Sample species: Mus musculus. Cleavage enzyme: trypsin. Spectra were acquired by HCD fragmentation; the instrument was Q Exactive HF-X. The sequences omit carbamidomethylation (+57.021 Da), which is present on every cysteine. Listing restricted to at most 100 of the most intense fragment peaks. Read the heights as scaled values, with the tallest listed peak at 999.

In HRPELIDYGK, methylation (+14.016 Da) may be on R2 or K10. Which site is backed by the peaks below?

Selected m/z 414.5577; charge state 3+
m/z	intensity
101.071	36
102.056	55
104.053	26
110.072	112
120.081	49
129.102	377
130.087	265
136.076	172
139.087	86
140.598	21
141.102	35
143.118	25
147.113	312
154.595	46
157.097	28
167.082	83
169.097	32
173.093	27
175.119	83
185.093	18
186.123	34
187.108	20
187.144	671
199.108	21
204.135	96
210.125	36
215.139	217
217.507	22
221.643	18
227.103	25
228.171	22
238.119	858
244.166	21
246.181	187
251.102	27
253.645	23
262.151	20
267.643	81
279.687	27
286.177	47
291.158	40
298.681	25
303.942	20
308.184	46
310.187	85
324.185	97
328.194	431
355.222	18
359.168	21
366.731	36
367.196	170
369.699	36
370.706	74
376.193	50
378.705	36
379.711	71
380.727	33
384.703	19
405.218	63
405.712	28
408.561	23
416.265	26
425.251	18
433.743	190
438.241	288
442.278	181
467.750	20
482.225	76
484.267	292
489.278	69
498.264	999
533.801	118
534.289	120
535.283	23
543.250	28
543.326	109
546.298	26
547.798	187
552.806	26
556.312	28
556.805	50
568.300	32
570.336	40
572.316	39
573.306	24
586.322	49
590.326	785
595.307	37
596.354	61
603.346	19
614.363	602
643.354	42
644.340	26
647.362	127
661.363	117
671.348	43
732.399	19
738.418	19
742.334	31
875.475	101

With the modification at R2, the peptide reads HR[Methyl]PELIDYGK. Take y1 at 147.113, y3 at 367.196 and b7²⁺ at 438.241: this evidence fits R2 and not K10.

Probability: 0.90
Interpreted peaks:
102.06  imm(E)
110.07  imm(H)
129.10  y1-H2O
130.09  y1-NH3
136.08  imm(Y)
147.11  y1
154.60  b2²⁺
186.12  y2-H2O
187.11  y2-NH3
204.14  y2
267.64  b4²⁺
291.16  b2-NH3
308.18  b2
324.19  b5²⁺
367.20  y3
380.73  b6²⁺
408.56  precursor-H2O³⁺
438.24  b7²⁺
467.75  y8²⁺
482.23  y4
552.81  y9²⁺
568.30  internal PELID
595.31  y5
647.36  b5
875.48  b7